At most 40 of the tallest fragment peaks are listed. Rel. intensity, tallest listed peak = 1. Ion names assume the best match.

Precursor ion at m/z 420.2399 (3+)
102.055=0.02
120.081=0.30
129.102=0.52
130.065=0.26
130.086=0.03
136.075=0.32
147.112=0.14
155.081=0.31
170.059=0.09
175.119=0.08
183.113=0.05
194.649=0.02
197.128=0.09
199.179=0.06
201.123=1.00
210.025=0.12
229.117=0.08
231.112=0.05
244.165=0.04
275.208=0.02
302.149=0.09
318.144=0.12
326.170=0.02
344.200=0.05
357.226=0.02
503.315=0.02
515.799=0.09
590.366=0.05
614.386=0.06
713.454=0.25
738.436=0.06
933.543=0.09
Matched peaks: 147.11 y1 +K, 275.21 y2 +K, 194.65 y3++ +L, 503.32 y4 +D, 713.45 y6 +PL, 357.23 y6++, 933.54 y8 +GY, 515.80 y9++ +P, 344.20 y9+++, 229.12 b2 +DL, 326.17 b3 +P, 129.10 y1-H2O, 130.09 y1-NH3, 201.12 a2, 155.08 int. PG, 318.14 int. PGY, 136.08 immonium Y
Sequence: DLPGYPLDLKK 0.99
Calculated mass: 1257.6969 Da
Taxon: Pseudomonas putida
Order taken from the database: D1-L2, G4-Y5, P6-L7

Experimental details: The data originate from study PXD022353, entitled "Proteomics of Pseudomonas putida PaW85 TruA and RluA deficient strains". The biological material was derived from Pseudomonas putida KT2440. Sample conditions: strain: PaW85 (KT2440 isogenic); material: whole cells; genotype: truA deletion; medium: M9 glucose + casamino acids; time: mid-log phase. Digestion protease: trypsin. Instrument of acquisition: LTQ Orbitrap XL.